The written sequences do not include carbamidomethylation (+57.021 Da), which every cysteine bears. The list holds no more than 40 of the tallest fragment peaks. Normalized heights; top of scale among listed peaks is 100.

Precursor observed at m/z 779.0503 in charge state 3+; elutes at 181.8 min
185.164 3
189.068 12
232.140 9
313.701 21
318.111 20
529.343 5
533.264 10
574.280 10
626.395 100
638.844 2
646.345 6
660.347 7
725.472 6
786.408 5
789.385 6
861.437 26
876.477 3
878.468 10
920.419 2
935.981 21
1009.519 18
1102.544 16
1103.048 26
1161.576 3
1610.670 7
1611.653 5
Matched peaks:
b2 189.068
y6(2+) 313.701
b3 318.111
y5 529.343
y6 626.395
y14(2+) 786.408
y16(2+) 878.468
b8 920.419
y17(2+) 935.981
y18(2+) 1009.519
y20(2+) 1102.544
y20(2+) 13C 1103.048
b14 1610.670
Assignment: MGEFDAIRPYDDAEVPAVLAR
Match confidence: 99%
Close rivals: none found
Modifications: none | Monoisotopic mass: 2334.1314 Da | Error: -1.0 ppm | Share of listed intensity explained: 74% | Protein: Phospholipid/glycerol acyltransferase domain-containing protein (PP_0756, Q88PU2) | Residues: 36-56 | Taxon: Pseudomonas putida | Order not fixed by the main ion series: A6-I7, P9-E14, A17-R21

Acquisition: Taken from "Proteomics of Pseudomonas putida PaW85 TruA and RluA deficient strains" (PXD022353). The analysed material came from Pseudomonas putida KT2440. The sample: strain: PaW85 (KT2440 isogenic); material: whole cells; genotype: wild type; medium: M9 glucose + casamino acids; time: mid-log phase. Proteins were proteolysed with trypsin. Instrument for these spectra: LTQ Orbitrap XL.